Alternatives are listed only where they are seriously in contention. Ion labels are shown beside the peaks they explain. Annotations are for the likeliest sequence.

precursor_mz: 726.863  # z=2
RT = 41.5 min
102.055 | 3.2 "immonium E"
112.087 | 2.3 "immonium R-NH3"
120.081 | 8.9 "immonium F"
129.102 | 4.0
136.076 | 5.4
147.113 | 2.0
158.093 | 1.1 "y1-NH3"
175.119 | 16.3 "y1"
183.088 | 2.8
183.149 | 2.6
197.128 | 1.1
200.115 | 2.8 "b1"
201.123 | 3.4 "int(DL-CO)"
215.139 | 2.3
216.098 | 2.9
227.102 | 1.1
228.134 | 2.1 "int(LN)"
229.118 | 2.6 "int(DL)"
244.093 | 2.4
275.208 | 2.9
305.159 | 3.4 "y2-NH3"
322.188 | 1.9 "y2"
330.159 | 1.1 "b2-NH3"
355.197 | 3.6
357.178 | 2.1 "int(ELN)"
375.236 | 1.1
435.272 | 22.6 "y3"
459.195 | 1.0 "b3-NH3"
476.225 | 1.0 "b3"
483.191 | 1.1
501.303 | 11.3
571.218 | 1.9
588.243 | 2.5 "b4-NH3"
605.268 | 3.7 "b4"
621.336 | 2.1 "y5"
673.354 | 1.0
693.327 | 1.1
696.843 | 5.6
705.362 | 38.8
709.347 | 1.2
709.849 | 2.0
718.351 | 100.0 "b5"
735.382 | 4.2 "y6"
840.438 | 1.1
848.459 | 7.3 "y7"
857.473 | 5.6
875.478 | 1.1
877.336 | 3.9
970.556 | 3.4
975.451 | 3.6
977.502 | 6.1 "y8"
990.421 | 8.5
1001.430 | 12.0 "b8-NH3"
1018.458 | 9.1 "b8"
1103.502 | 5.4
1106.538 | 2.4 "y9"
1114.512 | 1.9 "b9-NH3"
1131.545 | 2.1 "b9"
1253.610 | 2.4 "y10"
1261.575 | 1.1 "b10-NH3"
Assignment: (+43.01)-RFEELNADLFR
Confidence in the match: 99%
PTMs: carbamylation on the N-terminus
Explained intensity: 64%
Cleavages seen: 9 of 10
Observed mass: 1451.711 Da

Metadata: Organism: Homo sapiens. Experimental condition: run type: fraction series; strain: MHCC97H; material: cells; health: hepatocellular carcinoma; method: Q Exactive, data-dependent LC-MS/MS; fraction: fraction 7. Fragmented using HCD.